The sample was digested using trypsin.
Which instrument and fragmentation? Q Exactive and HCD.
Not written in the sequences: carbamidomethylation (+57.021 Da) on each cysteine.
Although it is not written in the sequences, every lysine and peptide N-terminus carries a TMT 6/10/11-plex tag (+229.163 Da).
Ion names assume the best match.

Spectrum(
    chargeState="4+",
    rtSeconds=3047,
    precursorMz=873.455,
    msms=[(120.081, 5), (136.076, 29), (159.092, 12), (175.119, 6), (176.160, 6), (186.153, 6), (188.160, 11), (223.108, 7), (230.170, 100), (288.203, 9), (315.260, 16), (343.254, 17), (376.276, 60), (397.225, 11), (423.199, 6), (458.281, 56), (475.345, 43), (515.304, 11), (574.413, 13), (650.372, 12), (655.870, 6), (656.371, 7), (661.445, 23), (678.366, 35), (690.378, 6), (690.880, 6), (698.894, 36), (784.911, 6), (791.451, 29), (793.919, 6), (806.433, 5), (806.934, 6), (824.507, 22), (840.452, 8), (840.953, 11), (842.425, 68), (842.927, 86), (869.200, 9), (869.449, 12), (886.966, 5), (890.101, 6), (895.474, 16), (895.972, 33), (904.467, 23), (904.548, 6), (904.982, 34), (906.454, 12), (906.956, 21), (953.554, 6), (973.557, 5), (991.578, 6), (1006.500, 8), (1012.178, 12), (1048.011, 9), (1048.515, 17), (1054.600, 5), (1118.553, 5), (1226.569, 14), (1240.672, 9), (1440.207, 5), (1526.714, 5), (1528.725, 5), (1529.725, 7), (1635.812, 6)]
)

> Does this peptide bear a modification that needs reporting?
No, none.

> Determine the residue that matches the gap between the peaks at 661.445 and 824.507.
Taking the difference yields 163.062, in agreement with tyrosine (Y), residue mass 163.063.

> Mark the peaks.
* 376.276 = y1
* 475.345 = y2
* 574.413 = y3
* 661.445 = y4
* 824.507 = y5
* 953.554 = y6
* 1054.600 = y7
* 1240.672 = y8
* 698.894 = y9++
* 840.452 = y12++
* 343.254 = b1
* 458.281 = b2
* 515.304 = b3
* 678.366 = b4
* 791.451 = b5
* 655.870 = b9++
* 784.911 = b11++
* 842.425 = b12++
* 906.454 = b13++
* 1048.011 = b16++
* 690.378 = y9-NH3++
* 895.474 = y13-H2O++
* 895.972 = y13-NH3++
* 973.557 = b7-H2O
* 315.260 = a1
* 650.372 = a4
* 869.200 = p-NH3++++
* 136.076 = Imm-Y
* 159.092 = Imm-W
* 230.170 = tag ion
* 656.371 = b9++ isotope
* 690.880 = y9-NH3++ isotope
* 840.953 = y12++ isotope
* 842.927 = b12++ isotope
* 869.449 = p-NH3++++ isotope
* 906.956 = b13++ isotope
* 1048.515 = b16++ isotope

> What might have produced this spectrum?
IDGYIISYREEDQPADRWTEYSVVK, probability 0.99